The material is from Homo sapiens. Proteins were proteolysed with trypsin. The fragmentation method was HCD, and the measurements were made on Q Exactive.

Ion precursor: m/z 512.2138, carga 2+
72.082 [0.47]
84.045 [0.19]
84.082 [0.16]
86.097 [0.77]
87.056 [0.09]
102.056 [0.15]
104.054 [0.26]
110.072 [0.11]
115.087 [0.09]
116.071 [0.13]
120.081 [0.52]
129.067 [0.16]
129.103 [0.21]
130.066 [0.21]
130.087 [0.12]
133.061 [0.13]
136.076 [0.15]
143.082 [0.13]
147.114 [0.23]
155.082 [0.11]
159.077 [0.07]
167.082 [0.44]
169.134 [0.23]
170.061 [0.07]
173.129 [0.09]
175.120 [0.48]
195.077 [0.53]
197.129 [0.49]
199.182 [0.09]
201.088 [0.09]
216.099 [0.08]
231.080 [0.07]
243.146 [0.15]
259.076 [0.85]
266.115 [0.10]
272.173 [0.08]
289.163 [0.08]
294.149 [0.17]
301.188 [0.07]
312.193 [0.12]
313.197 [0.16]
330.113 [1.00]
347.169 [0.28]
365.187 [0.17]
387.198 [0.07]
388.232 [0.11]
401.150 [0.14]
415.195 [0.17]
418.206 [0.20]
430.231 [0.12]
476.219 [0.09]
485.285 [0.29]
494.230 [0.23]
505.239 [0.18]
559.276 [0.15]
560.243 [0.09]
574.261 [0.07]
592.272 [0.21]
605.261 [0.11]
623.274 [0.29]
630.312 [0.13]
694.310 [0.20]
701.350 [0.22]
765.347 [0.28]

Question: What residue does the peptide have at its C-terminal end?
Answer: Lysine (K).

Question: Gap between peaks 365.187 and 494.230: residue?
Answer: Spacing 129.043 -> glutamate (E), residue mass 129.043.

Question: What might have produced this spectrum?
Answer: [Gln->pyro-Glu]-QM[Oxidation]AAEEAM[Oxidation]K
Reliability: high

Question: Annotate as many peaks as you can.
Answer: 147.11 = y1 +K; 294.15 = y2 +M[Oxidation]; 365.19 = y3 +A; 494.23 = y4 +E; 623.27 = y5 +E; 694.31 = y6 +A; 765.35 = y7 +A; 259.08 = b2 +[Gln->pyro-Glu]-QM[Oxidation]; 330.11 = b3 +A; 401.15 = b4 +A; 129.10 = y1-H2O; 130.09 = y1-NH3; 301.19 = y3-CH4SO; 430.23 = y4-CH4SO; 476.22 = y4-H2O; 559.28 = y5-CH4SO; 605.26 = y5-H2O; 630.31 = y6-CH4SO; 701.35 = y7-CH4SO; 195.08 = b2-CH4SO; 266.12 = b3-CH4SO; 84.05 = a1; 231.08 = a2; 84.08 = immonium K-NH3; 102.06 = immonium E; 104.05 = immonium M

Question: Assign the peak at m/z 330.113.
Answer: The signal at m/z 330.113 corresponds to b3, namely the first 3 residues (QMA), charge 1+.

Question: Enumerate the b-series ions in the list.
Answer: b2, b3 and b4.

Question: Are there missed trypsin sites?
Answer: No missed cleavages.